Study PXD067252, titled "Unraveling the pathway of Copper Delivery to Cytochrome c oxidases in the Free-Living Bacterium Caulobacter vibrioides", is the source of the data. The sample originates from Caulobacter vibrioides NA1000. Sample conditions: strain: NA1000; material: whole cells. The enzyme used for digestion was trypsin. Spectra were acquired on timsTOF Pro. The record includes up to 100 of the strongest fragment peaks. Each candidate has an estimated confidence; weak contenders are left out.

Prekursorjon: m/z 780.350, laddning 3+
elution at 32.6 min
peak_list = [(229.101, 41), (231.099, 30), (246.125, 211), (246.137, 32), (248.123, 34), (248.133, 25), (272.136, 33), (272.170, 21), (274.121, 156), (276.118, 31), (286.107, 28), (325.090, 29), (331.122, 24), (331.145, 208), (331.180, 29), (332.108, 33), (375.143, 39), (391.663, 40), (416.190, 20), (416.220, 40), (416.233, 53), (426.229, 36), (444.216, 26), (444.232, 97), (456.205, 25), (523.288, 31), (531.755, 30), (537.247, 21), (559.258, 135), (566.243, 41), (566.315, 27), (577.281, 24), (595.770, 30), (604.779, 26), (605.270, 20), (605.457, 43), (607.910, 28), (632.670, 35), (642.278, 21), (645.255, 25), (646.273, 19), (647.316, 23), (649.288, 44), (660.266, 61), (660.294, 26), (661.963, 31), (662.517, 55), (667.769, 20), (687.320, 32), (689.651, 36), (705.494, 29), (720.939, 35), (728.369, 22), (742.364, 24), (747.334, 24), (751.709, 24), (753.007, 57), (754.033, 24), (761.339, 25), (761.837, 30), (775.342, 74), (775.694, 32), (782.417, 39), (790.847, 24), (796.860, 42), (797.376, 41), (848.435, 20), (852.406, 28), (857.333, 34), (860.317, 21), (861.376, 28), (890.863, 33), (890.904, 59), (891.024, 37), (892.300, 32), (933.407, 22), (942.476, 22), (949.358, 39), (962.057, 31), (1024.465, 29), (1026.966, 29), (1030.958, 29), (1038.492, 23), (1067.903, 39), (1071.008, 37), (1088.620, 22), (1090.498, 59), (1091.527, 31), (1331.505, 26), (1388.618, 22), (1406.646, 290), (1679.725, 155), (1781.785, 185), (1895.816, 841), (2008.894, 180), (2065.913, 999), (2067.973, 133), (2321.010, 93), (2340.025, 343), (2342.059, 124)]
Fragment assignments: 2065.913 [y19], 1895.816 [y17], 1406.646 [y12], 246.125 [a2], 331.145 [b3], 2008.894 [y18], 274.121 [b2], 1679.725 [y15], 559.258 [b5], 444.232 [b4], 890.904 [y16²⁺], 416.233 [a4], 796.860 [y14²⁺], 272.136 [y2-NH3], 595.770 [y10-H2O²⁺], 761.837 [y13²⁺ iso1], 1024.465 [y19-H2O²⁺], 660.294 [b6], 604.779 [y10²⁺], 761.339 [y13²⁺], 747.334 [b7], 331.122 [internal TGDG], 933.407 [b9], 728.369 [y5], 1388.618 [y12-H2O]
Peptide matches:
* C[+57.0215]IGIDTSADPTGDGHNYYLNR	99%
Elemental formula: C98H147N29O36S
Calculated monoisotopic mass: 2338.0284 Da
Share of listed intensity explained: 55%
Cleavages seen: 10 of 20
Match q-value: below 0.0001
Protein match: TonB-dependent receptor (CCNA_03263, A0A0H3CCQ2)
Position in protein: 492-512